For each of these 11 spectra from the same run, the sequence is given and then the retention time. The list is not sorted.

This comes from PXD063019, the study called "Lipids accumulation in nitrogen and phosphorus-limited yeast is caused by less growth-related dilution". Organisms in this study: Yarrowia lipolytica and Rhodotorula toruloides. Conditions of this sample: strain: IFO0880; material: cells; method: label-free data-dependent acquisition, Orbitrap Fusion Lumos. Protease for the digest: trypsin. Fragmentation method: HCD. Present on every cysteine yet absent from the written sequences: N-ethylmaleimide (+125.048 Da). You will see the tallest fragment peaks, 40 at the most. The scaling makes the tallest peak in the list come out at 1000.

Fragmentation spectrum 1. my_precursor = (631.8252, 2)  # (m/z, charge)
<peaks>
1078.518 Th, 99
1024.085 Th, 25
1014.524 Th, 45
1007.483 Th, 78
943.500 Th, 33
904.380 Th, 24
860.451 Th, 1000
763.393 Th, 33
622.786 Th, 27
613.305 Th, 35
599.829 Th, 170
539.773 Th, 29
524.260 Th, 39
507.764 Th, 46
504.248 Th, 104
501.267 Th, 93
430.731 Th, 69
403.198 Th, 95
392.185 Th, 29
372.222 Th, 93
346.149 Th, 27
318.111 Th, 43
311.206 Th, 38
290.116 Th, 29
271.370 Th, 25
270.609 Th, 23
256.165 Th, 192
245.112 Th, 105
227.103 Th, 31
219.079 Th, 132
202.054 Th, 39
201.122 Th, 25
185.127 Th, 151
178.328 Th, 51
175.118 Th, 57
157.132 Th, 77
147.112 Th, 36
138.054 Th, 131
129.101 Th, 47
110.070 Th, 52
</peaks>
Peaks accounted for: [(147.112, "y1 +K"), (372.222, "y4 +GPA"), (501.267, "y5 +E"), (763.393, "y7 +YV"), (860.451, "y8 +P"), (430.731, "y8^2"), (1007.483, "y9 +M[Oxidation]"), (504.248, "y9^2"), (1078.518, "y10 +A"), (539.773, "y10^2"), (185.127, "b2 +LA"), (256.165, "b3 +A"), (403.198, "b4 +M[Oxidation]"), (129.101, "y1-18"), (201.122, "y2-17"), (1014.524, "y10-64"), (507.764, "y10-64^2"), (157.132, "a2"), (599.829, "p-64^2"), (219.079, "internal AM[Oxidation]"), (290.116, "internal AAM[Oxidation]")]
Matches: {"LAAM[Oxidation]PYVEGPAK": "99%"}
Retention time: 37.8 min

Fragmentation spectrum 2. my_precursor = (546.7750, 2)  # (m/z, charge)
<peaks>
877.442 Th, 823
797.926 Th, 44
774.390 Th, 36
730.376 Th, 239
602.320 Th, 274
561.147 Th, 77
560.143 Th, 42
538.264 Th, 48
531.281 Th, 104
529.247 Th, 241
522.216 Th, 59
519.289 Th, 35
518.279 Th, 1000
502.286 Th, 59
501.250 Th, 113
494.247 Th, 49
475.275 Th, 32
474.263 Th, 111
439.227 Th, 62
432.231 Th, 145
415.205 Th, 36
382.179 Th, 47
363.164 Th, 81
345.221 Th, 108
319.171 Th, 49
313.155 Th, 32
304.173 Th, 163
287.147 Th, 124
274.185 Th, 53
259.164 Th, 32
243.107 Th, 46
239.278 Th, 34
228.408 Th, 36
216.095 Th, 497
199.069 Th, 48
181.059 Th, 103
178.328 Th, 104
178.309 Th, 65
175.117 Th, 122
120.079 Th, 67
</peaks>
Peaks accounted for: [(175.117, "y1 +R"), (274.185, "y2 +V"), (345.221, "y3 +A"), (474.263, "y4 +E"), (602.320, "y5 +Q"), (730.376, "y6 +Q"), (877.442, "y7 +F"), (439.227, "y7^2"), (216.095, "b2 +SQ"), (363.164, "b3 +F"), (494.247, "y8-18^2"), (199.069, "b2-17"), (120.079, "imm F")]
Matches: {"SQFQQEAVR": "99%"}
Retention time: 24.2 min

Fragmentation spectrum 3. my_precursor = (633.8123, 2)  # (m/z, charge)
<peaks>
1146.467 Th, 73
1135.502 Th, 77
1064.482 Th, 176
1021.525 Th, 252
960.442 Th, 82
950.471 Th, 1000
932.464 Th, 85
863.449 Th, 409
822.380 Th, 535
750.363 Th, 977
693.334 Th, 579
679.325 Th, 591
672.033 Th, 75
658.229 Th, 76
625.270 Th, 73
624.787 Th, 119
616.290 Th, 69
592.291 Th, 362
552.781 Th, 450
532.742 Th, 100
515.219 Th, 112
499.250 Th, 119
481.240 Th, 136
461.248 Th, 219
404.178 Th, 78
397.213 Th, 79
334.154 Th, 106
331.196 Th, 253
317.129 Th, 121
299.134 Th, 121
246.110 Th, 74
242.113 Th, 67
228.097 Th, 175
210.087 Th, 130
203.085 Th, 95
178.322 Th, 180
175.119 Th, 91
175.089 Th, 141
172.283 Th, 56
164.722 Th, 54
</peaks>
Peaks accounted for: [(331.196, "y3 +PSK"), (592.291, "y6 +SSS"), (679.325, "y7 +S"), (750.363, "y8 +A"), (863.449, "y9 +L"), (950.471, "y10 +S"), (1021.525, "y11 +A"), (246.110, "b3 +GST"), (404.178, "b5 +AS"), (932.464, "y10-18"), (552.781, "y12-18^2"), (228.097, "b3-18"), (299.134, "b4-18"), (499.250, "b6-18")]
Matches: {"GSTASLASSSSPSK": "99%"}
Likely interfering peptide: MANQETMATNR (2+), giving y1 175.119, b2 203.085, b3 317.129, y4 461.248, y6 693.334, y7 822.380, y9 1064.482
Retention time: 19.3 min

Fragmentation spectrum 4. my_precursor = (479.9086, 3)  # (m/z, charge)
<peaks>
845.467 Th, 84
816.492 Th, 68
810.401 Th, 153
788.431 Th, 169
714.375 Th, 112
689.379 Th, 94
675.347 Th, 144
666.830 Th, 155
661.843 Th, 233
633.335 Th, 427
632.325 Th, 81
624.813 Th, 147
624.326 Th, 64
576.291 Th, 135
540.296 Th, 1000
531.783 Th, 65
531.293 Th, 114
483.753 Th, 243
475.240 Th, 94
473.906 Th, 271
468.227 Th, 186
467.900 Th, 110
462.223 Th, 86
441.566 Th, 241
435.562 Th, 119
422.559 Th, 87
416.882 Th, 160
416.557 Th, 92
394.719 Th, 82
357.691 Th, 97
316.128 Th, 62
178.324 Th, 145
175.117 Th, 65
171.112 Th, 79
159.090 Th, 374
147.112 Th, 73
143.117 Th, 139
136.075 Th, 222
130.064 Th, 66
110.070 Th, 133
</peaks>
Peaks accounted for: [(175.117, "y1 +R"), (475.240, "y3 +NW"), (576.291, "y4 +T"), (810.401, "y6 +PH"), (483.753, "y7^2 +R"), (540.296, "y8^2 +I"), (633.335, "y9^2 +W"), (422.559, "y9^3"), (661.843, "y10^2 +G"), (441.566, "y10^3"), (531.293, "y8-18^2"), (531.783, "y8-17^2"), (624.326, "y9-18^2"), (473.906, "p-18^3"), (110.070, "imm H"), (159.090, "imm W")]
Matches: {"DGWIRPHTNWR": "99%"}
Retention time: 41.3 min

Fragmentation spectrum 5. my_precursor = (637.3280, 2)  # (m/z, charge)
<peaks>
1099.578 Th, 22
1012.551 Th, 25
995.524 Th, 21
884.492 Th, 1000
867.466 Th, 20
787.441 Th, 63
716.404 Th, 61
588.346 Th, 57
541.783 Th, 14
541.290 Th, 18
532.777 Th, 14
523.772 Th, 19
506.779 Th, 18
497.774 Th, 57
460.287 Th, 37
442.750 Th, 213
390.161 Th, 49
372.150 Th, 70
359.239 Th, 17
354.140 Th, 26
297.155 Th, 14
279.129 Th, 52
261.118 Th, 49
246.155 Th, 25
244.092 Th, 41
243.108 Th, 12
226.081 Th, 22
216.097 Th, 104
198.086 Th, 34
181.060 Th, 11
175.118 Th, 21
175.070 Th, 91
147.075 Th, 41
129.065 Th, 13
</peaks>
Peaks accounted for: [(175.118, "y1 +R"), (246.155, "y2 +A"), (359.239, "y3 +L"), (460.287, "y4 +T"), (588.346, "y5 +Q"), (716.404, "y6 +Q"), (787.441, "y7 +A"), (884.492, "y8 +P"), (442.750, "y8^2"), (1012.551, "y9 +Q"), (506.779, "y9^2"), (1099.578, "y10 +S"), (175.070, "b2 +SS"), (390.161, "b4 +SQ"), (867.466, "y8-17"), (995.524, "y9-17"), (497.774, "y9-18^2"), (541.290, "y10-18^2"), (541.783, "y10-17^2"), (244.092, "b3-18"), (372.150, "b4-18"), (147.075, "a2"), (198.086, "internal SQ-18"), (216.097, "internal SQ"), (297.155, "internal QPA")]
Matches: {"SSSQPAQQTLAR": "99%"}
Retention time: 20.4 min

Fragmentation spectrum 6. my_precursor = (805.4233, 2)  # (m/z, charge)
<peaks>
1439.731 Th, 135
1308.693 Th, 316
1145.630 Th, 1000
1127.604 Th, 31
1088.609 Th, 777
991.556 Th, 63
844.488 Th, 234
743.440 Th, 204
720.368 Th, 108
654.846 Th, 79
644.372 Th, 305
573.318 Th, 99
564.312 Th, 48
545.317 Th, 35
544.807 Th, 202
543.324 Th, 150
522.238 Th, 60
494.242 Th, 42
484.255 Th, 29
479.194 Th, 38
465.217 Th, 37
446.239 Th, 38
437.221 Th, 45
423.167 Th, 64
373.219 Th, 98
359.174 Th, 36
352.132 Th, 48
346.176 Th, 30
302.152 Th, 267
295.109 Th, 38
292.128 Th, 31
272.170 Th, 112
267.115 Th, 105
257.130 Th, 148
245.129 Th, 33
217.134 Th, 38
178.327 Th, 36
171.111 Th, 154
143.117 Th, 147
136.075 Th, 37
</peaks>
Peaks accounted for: [(272.170, "y2 +PR"), (373.219, "y3 +T"), (543.324, "y5 +GL"), (644.372, "y6 +T"), (743.440, "y7 +V"), (844.488, "y8 +T"), (991.556, "y9 +F"), (1088.609, "y10 +P"), (544.807, "y10^2"), (1145.630, "y11 +G"), (573.318, "y11^2"), (1308.693, "y12 +Y"), (654.846, "y12^2"), (1439.731, "y13 +M"), (720.368, "y13^2"), (171.111, "b2 +AV"), (302.152, "b3 +M"), (465.217, "b4 +Y"), (522.238, "b5 +G"), (564.312, "y11-18^2"), (143.117, "a2"), (437.221, "a4"), (494.242, "a5"), (217.134, "internal PF-28"), (245.129, "internal PF"), (267.115, "internal MY-28"), (295.109, "internal MY"), (346.176, "internal PFT"), (352.132, "internal MYG"), (136.075, "imm Y")]
Matches: {"AVMYGPFTVTGLTPR": "99%"}
Retention time: 78.9 min

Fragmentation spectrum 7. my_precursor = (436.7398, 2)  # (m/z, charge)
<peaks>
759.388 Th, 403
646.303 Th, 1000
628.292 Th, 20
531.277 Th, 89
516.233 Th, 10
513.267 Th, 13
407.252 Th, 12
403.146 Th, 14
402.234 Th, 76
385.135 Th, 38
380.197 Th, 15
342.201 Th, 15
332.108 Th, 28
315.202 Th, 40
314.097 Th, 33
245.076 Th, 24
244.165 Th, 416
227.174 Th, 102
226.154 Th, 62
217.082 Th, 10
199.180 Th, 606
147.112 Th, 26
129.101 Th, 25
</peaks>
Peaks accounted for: [(147.112, "y1 +K"), (244.165, "y2 +P"), (315.202, "y3 +A"), (402.234, "y4 +S"), (531.277, "y5 +E"), (646.303, "y6 +D"), (759.388, "y7 +I"), (380.197, "y7^2"), (227.174, "b2 +II"), (342.201, "b3 +D"), (129.101, "y1-18"), (226.154, "y2-18"), (513.267, "y5-18"), (628.292, "y6-18"), (199.180, "a2"), (217.082, "internal ES"), (245.076, "internal DE"), (314.097, "internal DES-18"), (332.108, "internal DES"), (403.146, "internal DESA")]
Matches: {"IIDESAPK": "85%", "ILDESAPK": "10%"}
Retention time: 22.6 min

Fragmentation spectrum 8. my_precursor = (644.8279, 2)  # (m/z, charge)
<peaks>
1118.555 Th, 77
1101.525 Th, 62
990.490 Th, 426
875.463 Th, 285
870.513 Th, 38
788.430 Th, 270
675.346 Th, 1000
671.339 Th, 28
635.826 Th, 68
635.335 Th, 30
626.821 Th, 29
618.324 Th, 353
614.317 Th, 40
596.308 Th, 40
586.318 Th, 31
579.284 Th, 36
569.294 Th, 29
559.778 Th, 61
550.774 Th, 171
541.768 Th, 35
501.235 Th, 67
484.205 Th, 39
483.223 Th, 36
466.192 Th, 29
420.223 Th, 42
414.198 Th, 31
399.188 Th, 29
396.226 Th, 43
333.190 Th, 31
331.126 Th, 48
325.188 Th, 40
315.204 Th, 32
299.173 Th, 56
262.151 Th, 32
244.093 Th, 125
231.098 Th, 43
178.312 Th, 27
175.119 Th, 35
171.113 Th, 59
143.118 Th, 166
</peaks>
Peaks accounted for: [(175.119, "y1 +R"), (262.151, "y2 +S"), (333.190, "y3 +A"), (420.223, "y4 +S"), (618.324, "y6 +PT"), (675.346, "y7 +G"), (788.430, "y8 +L"), (875.463, "y9 +S"), (990.490, "y10 +D"), (1118.555, "y11 +Q"), (559.778, "y11^2"), (171.113, "b2 +GL"), (299.173, "b3 +Q"), (414.198, "b4 +D"), (501.235, "b5 +S"), (614.317, "b6 +L"), (671.339, "b7 +G"), (1101.525, "y11-17"), (550.774, "y11-18^2"), (483.223, "b5-18"), (484.205, "b5-17"), (596.308, "b6-18"), (143.118, "a2"), (635.826, "p-18^2"), (244.093, "internal QD"), (331.126, "internal QDS")]
Matches: {"GLQDSLGPTSASR": "99%"}
Retention time: 37.7 min

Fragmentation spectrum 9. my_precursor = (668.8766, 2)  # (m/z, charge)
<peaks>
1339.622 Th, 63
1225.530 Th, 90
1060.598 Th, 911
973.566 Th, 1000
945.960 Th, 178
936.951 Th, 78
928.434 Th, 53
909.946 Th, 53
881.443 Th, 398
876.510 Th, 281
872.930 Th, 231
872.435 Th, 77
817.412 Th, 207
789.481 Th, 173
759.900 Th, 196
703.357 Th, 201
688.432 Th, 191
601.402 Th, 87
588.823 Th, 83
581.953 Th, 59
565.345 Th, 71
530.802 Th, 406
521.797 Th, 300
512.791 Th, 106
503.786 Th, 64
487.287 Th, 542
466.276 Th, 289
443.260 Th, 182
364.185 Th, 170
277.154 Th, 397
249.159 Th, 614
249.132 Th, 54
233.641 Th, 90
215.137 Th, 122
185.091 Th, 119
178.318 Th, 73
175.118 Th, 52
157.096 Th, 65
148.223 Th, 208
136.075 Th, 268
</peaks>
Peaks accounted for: [(175.118, "y1 +R"), (601.402, "y5"), (688.432, "y6 +S"), (789.481, "y7 +T"), (876.510, "y8 +S"), (973.566, "y9 +P"), (487.287, "y9^2"), (1060.598, "y10 +S"), (530.802, "y10^2"), (277.154, "b2 +YL"), (364.185, "b3 +S"), (521.797, "y10-18^2"), (249.159, "a2"), (157.096, "internal SP-28"), (185.091, "internal SP"), (136.075, "imm Y")]
Matches: {"YLSPSTSTVIIR": "99%"}
Retention time: 55.2 min

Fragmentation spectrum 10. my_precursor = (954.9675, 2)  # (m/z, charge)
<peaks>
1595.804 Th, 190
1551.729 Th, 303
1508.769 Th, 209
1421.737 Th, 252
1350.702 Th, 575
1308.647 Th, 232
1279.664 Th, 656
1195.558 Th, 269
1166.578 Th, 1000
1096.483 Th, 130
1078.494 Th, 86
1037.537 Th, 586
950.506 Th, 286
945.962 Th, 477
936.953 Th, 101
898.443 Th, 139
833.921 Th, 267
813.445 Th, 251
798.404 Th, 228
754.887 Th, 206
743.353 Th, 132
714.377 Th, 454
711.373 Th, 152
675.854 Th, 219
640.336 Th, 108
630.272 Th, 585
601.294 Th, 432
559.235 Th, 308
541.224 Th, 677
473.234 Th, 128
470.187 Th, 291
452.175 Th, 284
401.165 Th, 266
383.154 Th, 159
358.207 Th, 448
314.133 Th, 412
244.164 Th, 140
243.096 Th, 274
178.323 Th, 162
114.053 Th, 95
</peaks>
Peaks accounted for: [(244.164, "y2 +PK"), (358.207, "y4 +GG"), (473.234, "y5 +D"), (601.294, "y7 +GA"), (714.377, "y8 +L"), (813.445, "y9 +V"), (950.506, "y10 +H"), (1037.537, "y11 +S"), (1166.578, "y12 +E"), (1279.664, "y13 +I"), (640.336, "y13^2"), (1350.702, "y14 +A"), (675.854, "y14^2"), (1421.737, "y15 +A"), (711.373, "y15^2"), (1508.769, "y16 +S"), (754.887, "y16^2"), (1595.804, "y17 +S"), (798.404, "y17^2"), (833.921, "y18^2 +A"), (898.443, "y19^2 +E"), (114.053, "b1 +[Acetyl]-A"), (243.096, "b2 +E"), (314.133, "b3 +A"), (401.165, "b4 +S"), (559.235, "b6 +SA"), (630.272, "b7 +A"), (743.353, "b8 +I"), (1096.483, "b11 +ESH"), (1195.558, "b12 +V"), (1308.647, "b13 +L"), (1551.729, "b16 +GAD"), (383.154, "b4-18"), (470.187, "b5-18"), (541.224, "b6-18"), (945.962, "p-18^2")]
Matches: {"[Acetyl]-AEASSAAIESHVLGADGGPK": "99%"}
Retention time: 60.7 min

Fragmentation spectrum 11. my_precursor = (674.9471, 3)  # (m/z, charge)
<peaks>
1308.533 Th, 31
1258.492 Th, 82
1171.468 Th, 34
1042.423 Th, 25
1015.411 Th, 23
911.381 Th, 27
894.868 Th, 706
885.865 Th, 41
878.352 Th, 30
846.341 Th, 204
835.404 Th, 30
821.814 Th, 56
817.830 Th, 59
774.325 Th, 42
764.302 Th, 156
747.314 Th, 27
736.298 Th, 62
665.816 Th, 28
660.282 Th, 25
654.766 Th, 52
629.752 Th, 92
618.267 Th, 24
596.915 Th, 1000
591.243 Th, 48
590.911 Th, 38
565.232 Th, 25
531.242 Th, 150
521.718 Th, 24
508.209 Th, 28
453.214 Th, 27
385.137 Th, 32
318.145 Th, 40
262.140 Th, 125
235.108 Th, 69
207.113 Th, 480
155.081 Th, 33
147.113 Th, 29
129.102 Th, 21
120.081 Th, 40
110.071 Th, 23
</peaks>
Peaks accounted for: [(147.113, "y1 +K"), (262.140, "y2 +D"), (531.242, "y5 +PGD"), (660.282, "y6 +E"), (774.325, "y7 +N"), (911.381, "y8 +H"), (1042.423, "y9 +M"), (521.718, "y9^2"), (1171.468, "y10 +E"), (1308.533, "y11 +H"), (654.766, "y11^2"), (736.298, "y12^2 +Y"), (817.830, "y13^2 +Y"), (846.341, "y14^2 +G"), (894.868, "y15^2 +P"), (596.915, "y15^3"), (235.108, "b2 +SF"), (129.102, "y1-18"), (885.865, "y15-18^2"), (207.113, "a2"), (155.081, "internal PG"), (318.145, "internal PGY"), (385.137, "internal PGDD"), (618.267, "internal PGYYH"), (747.314, "internal PGYYHE"), (110.071, "imm H"), (120.081, "imm F")]
Matches: {"SFPGYYHEMHNEPGDDK": "99%"}
Retention time: 35.2 min